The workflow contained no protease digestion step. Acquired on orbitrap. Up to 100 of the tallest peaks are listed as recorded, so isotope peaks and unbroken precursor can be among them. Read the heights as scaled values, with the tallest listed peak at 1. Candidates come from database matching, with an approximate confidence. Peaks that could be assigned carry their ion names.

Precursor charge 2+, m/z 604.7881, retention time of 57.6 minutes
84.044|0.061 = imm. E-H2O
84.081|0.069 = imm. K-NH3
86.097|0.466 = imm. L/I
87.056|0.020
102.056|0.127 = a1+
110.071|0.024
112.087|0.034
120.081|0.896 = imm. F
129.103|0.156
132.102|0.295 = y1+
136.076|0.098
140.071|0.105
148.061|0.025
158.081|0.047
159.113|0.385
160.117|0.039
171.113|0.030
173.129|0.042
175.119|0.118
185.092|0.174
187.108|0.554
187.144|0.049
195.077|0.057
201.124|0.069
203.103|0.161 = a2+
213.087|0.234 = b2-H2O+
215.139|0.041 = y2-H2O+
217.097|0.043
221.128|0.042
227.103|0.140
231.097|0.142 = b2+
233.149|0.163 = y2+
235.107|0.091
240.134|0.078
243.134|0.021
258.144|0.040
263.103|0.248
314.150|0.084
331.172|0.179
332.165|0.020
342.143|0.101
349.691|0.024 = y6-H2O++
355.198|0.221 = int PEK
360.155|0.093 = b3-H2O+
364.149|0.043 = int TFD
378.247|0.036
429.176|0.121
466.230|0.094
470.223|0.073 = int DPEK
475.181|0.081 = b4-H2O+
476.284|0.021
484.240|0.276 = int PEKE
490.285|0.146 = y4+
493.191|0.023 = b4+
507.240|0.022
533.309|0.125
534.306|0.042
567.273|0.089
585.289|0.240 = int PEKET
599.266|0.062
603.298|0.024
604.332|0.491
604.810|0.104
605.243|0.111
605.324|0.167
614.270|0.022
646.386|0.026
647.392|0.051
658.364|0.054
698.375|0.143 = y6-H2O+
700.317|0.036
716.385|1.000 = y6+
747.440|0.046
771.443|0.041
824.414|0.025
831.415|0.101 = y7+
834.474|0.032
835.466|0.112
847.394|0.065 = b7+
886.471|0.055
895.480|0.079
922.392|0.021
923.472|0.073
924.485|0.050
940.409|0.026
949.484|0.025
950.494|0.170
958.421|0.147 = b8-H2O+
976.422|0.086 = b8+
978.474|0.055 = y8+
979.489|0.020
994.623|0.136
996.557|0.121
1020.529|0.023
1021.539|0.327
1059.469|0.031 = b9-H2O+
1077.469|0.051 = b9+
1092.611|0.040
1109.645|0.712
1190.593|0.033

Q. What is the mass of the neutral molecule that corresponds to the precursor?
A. The neutral mass is 1207.562 Da, from (m/z − 1.00728) × 2.

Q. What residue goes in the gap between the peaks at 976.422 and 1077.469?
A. Observed 101.047, residue mass 101.048, matched to threonine (T).

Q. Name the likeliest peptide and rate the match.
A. ETFDPEKETI
Probability correct: 99%

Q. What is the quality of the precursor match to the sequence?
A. The error is +0.7 ppm relative to the theoretical m/z of 604.7877.

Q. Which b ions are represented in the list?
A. b2, b4, b7, b8 and b9.

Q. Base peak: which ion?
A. At m/z 716.385 the ion is y6+, which denotes the last 6 residues (PEKETI), charge 1+.